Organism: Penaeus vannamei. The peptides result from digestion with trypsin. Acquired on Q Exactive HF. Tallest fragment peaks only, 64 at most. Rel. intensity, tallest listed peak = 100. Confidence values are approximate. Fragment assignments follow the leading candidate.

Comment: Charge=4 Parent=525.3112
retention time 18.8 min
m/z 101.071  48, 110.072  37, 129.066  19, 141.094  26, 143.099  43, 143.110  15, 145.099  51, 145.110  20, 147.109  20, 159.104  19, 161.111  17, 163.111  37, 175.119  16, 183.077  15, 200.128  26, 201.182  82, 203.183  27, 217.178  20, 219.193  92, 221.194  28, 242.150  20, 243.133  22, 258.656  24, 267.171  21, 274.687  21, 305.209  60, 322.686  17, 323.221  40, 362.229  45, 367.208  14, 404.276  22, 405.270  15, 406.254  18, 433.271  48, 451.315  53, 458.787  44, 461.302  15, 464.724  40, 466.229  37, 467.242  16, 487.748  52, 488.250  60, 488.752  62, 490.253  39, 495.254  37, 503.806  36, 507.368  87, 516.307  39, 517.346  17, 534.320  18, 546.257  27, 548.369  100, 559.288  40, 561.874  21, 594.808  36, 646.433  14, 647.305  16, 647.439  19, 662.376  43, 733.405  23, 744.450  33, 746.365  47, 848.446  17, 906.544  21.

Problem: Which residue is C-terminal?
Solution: Lysine, K.

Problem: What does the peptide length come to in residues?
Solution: Length: 12 residues.

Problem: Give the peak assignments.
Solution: 548.369 [y2] | 305.209 [intact tag] | 451.315 [y1] | 101.071 [imm. Q] | 433.271 [b2] | 362.229 [b1] | 662.376 [b4] | 516.307 [b3-H2O] | 733.405 [b5] | 274.687 [y2²⁺] | 561.874 [y5²⁺] | 534.320 [b3] | 848.446 [b6] | 405.270 [a2]

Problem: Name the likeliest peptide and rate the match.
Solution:
- [iTRAQ8plex]-GATQADQAAK[iTRAQ8plex]PK[iTRAQ8plex] | 99%

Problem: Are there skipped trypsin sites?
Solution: Missed cleavages: none.

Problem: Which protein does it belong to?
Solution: Lysine--tRNA ligase (C7M84_017524, A0A3R7QE51), residues 67 to 78.

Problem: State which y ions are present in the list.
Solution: y1, y2 and y5.

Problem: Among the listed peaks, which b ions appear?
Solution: b1, b2, b3, b4, b5 and b6.